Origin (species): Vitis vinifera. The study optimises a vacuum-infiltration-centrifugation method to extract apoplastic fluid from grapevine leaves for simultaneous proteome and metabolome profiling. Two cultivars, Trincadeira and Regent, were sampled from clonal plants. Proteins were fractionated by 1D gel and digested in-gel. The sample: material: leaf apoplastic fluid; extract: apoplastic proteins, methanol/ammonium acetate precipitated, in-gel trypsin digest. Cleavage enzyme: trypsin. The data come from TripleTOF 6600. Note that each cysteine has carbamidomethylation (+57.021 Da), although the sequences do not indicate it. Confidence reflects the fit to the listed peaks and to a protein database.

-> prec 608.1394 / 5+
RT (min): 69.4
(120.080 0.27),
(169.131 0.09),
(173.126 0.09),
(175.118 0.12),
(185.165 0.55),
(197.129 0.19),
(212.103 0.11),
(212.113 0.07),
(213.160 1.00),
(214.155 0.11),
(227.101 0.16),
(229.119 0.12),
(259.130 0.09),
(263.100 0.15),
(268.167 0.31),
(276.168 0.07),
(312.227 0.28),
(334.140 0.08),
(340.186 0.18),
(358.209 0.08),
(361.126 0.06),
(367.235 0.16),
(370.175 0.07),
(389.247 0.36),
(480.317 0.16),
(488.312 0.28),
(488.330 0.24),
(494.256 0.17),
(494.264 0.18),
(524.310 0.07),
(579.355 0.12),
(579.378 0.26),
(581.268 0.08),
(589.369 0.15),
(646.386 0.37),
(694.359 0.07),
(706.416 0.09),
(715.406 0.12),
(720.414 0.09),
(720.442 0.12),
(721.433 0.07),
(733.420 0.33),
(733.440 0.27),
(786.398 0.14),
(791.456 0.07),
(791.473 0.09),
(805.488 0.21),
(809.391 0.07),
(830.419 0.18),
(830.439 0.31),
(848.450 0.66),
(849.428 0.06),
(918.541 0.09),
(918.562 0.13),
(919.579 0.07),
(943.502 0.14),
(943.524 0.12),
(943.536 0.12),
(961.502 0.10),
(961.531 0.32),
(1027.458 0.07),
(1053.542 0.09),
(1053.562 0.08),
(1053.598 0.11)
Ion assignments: 175.118 = y1; 276.168 = y2; 389.247 = y3; 488.312 = y4; 589.369 = y5; 646.386 = y6; 733.420 = y7; 848.450 = y8; 961.531 = y9; 213.160 = b2; 312.227 = b3; 579.378 = b6; 805.488 = b8; 918.562 = b9; 715.406 = y7-H2O; 358.209 = y7-H2O^2+; 830.439 = y8-H2O; 943.524 = y9-H2O; 185.165 = a2; 169.131 = internal-VP-CO; 197.129 = internal-VP; 212.103 = internal-PN; 227.101 = internal-PE; 229.119 = internal-ID; 263.100 = internal-FD; 268.167 = internal-PVA; 334.140 = internal-AFD; 340.186 = internal-PEL; 367.235 = internal-VPVA; 370.175 = internal-PNTG; 494.256 = internal-PVAPE; 524.310 = internal-PELLA; 120.080 = imm. F; 919.579 = b9 iso1
Rank 1: VLVPVAPELLAFDPNTGAGTIIDSGTVITR
Certainty: 0.90
Modified residues: none
Formula: C137H226N34O43
Calculated monoisotopic mass: 3035.6543 Da
Precursor mass error: +2.1 ppm
Stretches of unproven order: V1-L2, P4-A6, P7-E8, L10-I21